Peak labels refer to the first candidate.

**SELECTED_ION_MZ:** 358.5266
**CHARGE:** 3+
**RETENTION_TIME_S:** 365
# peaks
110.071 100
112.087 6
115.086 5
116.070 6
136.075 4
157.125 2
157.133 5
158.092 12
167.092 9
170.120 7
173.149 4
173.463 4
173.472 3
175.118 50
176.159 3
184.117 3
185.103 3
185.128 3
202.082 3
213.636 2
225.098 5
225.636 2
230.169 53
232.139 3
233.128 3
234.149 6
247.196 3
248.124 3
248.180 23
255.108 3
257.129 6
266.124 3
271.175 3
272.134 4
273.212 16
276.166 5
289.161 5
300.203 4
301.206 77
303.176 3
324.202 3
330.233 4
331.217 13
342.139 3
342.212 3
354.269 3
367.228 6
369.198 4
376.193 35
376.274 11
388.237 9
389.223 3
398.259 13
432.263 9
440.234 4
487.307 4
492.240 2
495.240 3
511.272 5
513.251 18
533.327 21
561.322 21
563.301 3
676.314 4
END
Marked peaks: 175.118 [y1 +R], 289.161 [y2 +N], 376.193 [y3 +S], 513.251 [y4 +H], 257.129 [y4++], 676.314 [y5 +Y], 301.206 [b1 +(tmt)-A], 398.259 [b2 +P], 561.322 [b3 +Y], 158.092 [y1-NH3], 272.134 [y2-NH3], 495.240 [y4-H2O], 248.124 [y4-H2O++], 273.212 [a1], 533.327 [a3], 202.082 [int SN], 225.098 [int HS], 110.071 [immonium H], 112.087 [immonium R-NH3], 136.075 [immonium Y], 230.169 [cleaved tag]
Candidate peptides:
#1 (tmt)-APYHSNR	0.99
Monoisotopic mass: 1072.5617 Da; Error: -3.5 ppm; Matched intensity: 69%; Cleavages seen: 6 of 6; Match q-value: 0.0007

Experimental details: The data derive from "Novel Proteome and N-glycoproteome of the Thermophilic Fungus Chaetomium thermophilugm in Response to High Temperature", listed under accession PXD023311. The specimen is from Thermochaetoides thermophila. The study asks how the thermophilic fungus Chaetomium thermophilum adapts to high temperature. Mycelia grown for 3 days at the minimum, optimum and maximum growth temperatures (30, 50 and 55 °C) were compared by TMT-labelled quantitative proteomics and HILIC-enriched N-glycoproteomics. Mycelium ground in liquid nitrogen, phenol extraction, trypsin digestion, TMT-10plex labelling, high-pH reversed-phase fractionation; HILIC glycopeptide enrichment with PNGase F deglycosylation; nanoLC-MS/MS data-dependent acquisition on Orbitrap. Sample details: strain: CGMCC 3.17990; material: mycelium; medium: CCM medium; time: 3 days growth; temperature: 30, 50 and 55 °C mixed in one TMT set; fraction: 11. Enzymatic digestion was performed using trypsin. Precursors were fragmented using HCD; instrument: Q Exactive Plus.